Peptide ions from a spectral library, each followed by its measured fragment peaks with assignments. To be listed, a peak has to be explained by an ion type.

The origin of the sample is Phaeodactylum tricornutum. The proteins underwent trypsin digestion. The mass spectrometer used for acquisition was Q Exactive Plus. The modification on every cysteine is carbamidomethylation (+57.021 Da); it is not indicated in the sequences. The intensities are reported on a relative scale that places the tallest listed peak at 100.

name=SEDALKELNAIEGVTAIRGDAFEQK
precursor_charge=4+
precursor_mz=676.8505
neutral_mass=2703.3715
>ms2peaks
187.071 (13) int DA
189.086 (62) a2
201.123 (16) int VT
215.138 (12) int EL-CO
217.081 (56) b2
243.132 (10) int EL
257.160 (25) y2-H2O
258.143 (46) y2-NH3
275.170 (27) y2
299.170 (11) int LNA
300.153 (10) int DAL
332.108 (31) b3
369.175 (13) y6 2+
371.228 (11) int LKE
386.202 (12) y3-H2O
403.145 (17) b4
404.214 (9) y3
442.275 (8) int TAIR
498.216 (9) b5-H2O
516.229 (13) b5
536.265 (10) b10 2+
567.798 (12) y10 2+
618.320 (31) y11 2+
622.318 (17) y5
667.853 (12) y12 2+
696.366 (65) y13 2+
751.883 (21) y14-H2O 2+
752.381 (22) y14-NH3 2+
760.887 (100) y14 2+
773.367 (16) b7
817.429 (23) y15 2+
830.103 (9) y23 3+
852.948 (9) y16 2+
886.449 (15) b8
909.969 (8) y17 2+
1000.490 (14) b9
1054.503 (12) b10-NH3
1071.529 (37) b10
1117.564 (33) y10-NH3
1218.609 (15) y11-NH3
1235.635 (13) y11
Assignment confidence: very strong, 99%